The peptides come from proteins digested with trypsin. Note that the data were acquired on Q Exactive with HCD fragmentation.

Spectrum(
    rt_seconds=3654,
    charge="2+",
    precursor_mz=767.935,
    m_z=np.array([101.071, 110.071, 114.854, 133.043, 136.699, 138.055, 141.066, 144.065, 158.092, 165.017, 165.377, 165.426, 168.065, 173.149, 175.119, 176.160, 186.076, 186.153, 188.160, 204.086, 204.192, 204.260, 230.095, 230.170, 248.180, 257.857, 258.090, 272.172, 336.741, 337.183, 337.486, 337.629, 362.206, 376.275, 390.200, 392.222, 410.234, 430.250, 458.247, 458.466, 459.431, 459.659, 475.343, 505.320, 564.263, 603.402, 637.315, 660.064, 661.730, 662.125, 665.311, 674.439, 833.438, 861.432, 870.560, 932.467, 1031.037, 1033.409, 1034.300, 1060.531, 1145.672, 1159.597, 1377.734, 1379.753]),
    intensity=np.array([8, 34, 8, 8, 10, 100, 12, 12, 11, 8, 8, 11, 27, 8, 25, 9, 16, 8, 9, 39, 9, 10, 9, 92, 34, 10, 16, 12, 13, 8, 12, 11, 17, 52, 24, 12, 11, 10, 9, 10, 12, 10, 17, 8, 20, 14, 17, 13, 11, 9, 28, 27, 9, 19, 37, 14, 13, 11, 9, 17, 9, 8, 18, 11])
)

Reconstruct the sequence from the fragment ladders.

With a charge of 2+, the precursor at m/z 767.935 amounts to 1533.855 Da as a neutral molecule.

y ladder, starting at 19.018 for water plus a proton, read from the C-terminus:
y1 376.275: +357.257 = K(+229.16)
y2 475.343: +99.068 = V
y3 603.402: +128.059 = Q
y4 674.439: +71.037 = A
y6 870.560: +196.121 = maybe P + V; order not shown
y ion 1145.672: +275.112 = maybe F + Q, or M(+15.99) + Q; order not shown
How far from the last y ion to MH+? 389.19 = C(+57.02) with the terminal +229.16

Start at 1.007 (a proton) and follow the b series from the N-terminus:
b1 390.200: +389.193 = C(+57.02) with the terminal +229.16
b3 564.263: +174.063 = maybe S + S
b4 665.311: +101.048 = T
b6 861.432: +196.121 = maybe P + V; order not shown
b7 932.467: +71.035 = A
b8 1060.531: +128.064 = Q
b9 1159.597: +99.066 = V
Subtracting water and the last b ion from MH+: 357.26 = K(+229.16)

Combined: (+229.16)-C(+57.02)[174.063]T[196.121]AQVK(+229.16). These steps give only the mass of each gap.

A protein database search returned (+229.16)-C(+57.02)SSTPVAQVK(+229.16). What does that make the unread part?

Gap 174.063 -> SS (174.064)
Gap 196.121 -> PV (196.121)
Total: 1533.859 Da calculated, 1533.855 Da from the precursor.

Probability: 0.99
Peak assignments: Q immonium (101.071) | C(cam) immonium (133.043) | whole tag (230.170) | a1 (362.206) | y1 (376.275) | b1 (390.200) | y2 (475.343) | b3 (564.263) | y3 (603.402) | a4 (637.315) | b4 (665.311) | y4 (674.439) | a6 (833.438) | b6 (861.432) | y6 (870.560) | b7 (932.467) | b8 (1060.531) | y9 (1145.672) | b9 (1159.597)